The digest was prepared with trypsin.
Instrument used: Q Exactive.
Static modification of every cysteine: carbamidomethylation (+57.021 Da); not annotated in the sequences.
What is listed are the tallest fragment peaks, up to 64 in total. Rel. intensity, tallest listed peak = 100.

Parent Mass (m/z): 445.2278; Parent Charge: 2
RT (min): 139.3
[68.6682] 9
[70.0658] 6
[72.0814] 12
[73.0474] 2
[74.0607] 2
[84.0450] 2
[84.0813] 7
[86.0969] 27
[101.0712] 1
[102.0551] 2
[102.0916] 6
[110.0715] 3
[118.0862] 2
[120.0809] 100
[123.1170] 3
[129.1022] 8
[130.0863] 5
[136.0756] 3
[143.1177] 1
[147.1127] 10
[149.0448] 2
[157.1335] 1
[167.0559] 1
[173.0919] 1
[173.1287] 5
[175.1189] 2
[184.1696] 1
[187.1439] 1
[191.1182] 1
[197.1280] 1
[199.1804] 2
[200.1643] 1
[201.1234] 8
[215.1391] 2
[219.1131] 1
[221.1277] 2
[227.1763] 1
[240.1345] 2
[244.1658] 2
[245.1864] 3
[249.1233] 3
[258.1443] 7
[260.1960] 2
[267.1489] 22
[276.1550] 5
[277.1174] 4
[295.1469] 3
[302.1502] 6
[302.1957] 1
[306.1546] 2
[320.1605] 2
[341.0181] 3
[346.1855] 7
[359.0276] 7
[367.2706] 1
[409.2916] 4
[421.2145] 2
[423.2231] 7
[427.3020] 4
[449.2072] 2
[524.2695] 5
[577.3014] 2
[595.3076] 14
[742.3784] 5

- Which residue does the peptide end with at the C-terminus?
  Lysine, K.

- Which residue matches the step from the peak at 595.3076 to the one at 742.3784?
  The spacing comes out at 147.0708. That corresponds to phenylalanine (F), residue mass 147.0684.

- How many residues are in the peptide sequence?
  Its length is 7 residues.

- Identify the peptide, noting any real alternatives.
  FFATFEK
Probability: 99%
Lower-ranked matches: nothing close

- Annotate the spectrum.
  74.0607 imm. T | 84.0450 imm. E-H2O | 84.0813 imm. K-NH3 | 102.0551 imm. E | 120.0809 imm. F | 129.1022 y1-H2O | 130.0863 y1-NH3 | 147.1127 y1 | 173.0919 int. AT | 191.1182 int. FA-CO | 219.1131 int. FA | 221.1277 int. TF-CO | 249.1233 int. TF | 258.1443 y2-H2O | 267.1489 a2 | 276.1550 y2 | 277.1174 int. FE | 295.1469 b2 | 302.1502 int. FAT-H2O | 320.1605 int. FAT | 423.2231 y3 | 524.2695 y4 | 577.3014 y5-H2O | 595.3076 y5 | 742.3784 y6

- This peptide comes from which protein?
  Calsequestrin (casq2, Q6DI16), residues 196 to 202.

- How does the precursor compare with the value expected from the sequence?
  The calculated value is m/z 445.2264, and the resulting error is +3.2 ppm.

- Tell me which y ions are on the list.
  y1, y2, y3, y4, y5 and y6.

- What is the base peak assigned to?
  What appears at m/z 120.0809 is imm. F, namely the immonium ion of phenylalanine.